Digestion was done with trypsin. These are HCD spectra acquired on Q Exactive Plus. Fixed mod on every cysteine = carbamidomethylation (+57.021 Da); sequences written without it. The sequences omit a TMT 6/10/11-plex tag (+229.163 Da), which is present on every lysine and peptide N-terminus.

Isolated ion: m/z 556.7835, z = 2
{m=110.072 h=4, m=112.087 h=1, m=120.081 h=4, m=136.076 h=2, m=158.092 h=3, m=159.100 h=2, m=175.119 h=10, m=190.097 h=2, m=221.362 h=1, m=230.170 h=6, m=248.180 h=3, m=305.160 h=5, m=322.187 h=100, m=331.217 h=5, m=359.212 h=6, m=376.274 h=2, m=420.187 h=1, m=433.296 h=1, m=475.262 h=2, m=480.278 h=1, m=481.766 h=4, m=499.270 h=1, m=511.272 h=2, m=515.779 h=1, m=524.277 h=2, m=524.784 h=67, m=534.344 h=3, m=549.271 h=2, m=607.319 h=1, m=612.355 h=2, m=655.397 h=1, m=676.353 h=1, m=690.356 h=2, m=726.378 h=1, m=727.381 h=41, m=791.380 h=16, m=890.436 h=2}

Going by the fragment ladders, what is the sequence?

Neutral precursor mass: 1111.552 Da, from m/z 556.7835 at charge 2+.

y series (read from the C-terminus; start 19.018, water plus a proton):
y1 175.119: +156.101 = R
y2 322.187: +147.068 = F
y(n) 607.319: +285.132 = a gap, perhaps E + R, or V + W
Between the last y ion and the whole peptide (MH+): 505.24 = a gap, perhaps E + M(+15.99), after taking off the terminal +229.16

b series | from N-terminus | start H+ (1.007):
b1 359.212: +358.205 = E with the terminal +229.16
b(n) 676.353: +317.141 = a gap, not read here
b(n) 791.380: +115.027 = D
Remaining mass between the last b ion and MH+ - H2O: 303.17 = a gap, perhaps F + R

Given the precursor mass, the b ion at 359.212 and the y ion at 607.319 break bonds that are 147.04 apart: M(+15.99)
Given the precursor mass, the b ion at 676.353 and the y ion at 607.319 break bonds that are 170.10 apart: a gap, perhaps A + V, or G + L/I

Combined: EM(ox)<gap 170.10>DFR. These steps give only the mass of each gap.

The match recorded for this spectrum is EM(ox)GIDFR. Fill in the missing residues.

Gap 170.10 -> GI (170.106)
Calculated mass 1111.553 Da; observed 1111.552 Da.

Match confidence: confident
Fragment annotation: y1 +R 175.119 | y2 +F 322.187 | y5 +GID 607.319 | b1 +E 359.212 | b4 +M(ox)GI 676.353 | b5 +D 791.380 | y1-NH3 158.092 | y2-NH3 305.160 | y3-NH3 420.187 | y6-CH4SO 690.356 | b3-CH4SO 499.270 | b4-CH4SO 612.355 | b5-CH4SO 727.381 | a1 331.217 | precursor-CH4SO++ 524.784 | immonium R-NH3 112.087 | immonium F 120.081 | whole tag 230.170